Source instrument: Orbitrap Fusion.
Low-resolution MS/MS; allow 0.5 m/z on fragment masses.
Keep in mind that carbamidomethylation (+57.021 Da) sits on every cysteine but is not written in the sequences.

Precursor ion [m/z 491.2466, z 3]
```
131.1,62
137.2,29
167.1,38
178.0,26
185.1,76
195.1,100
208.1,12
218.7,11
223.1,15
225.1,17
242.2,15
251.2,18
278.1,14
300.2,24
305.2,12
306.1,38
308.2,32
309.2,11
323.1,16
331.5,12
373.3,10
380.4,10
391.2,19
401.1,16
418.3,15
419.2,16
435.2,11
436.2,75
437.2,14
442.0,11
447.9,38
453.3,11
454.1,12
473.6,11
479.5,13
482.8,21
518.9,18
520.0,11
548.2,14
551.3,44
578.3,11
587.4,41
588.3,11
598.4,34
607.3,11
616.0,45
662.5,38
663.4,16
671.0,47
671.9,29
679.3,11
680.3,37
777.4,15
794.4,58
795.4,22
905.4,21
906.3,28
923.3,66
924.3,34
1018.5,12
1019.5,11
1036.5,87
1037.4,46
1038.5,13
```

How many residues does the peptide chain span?
Peptide length = 12 residues.

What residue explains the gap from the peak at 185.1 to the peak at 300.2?
The match is aspartate (D): gap 115.1, residue mass 115.0.

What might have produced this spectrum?
LQGHLENEDK[Label:13C(6)15N(2)]DR[Label:13C(6)15N(4)]
ID confidence: almost certain, 99%
Could also be: n/a

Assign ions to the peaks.
y1-H2O (167.1) | y1 (185.1) | b4^2 or y3^2 (218.7) | b2-NH3 (225.1) | b2 (242.2) | y2 (300.2) | b4-H2O or y3-H2O (418.3) | b4-NH3 or y3-NH3 (419.2) | y3 or b4 (436.2) | y8^2 or b9^2 (518.9) | y4 (551.3) | y9^2 (587.4) | y10^2 (616.0) | y5 (680.3) | y6-NH3 (777.4) | y6 (794.4) | y6 iso1 (795.4) | y7-H2O (905.4) | y7-NH3 (906.3) | y7 (923.3) | y7 iso1 (924.3) | b9-H2O or y8-H2O (1018.5) | y8 or b9 (1036.5)

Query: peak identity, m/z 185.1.
m/z: 185.1 | Ion: y1 | Description: the last residue (R), charge 1+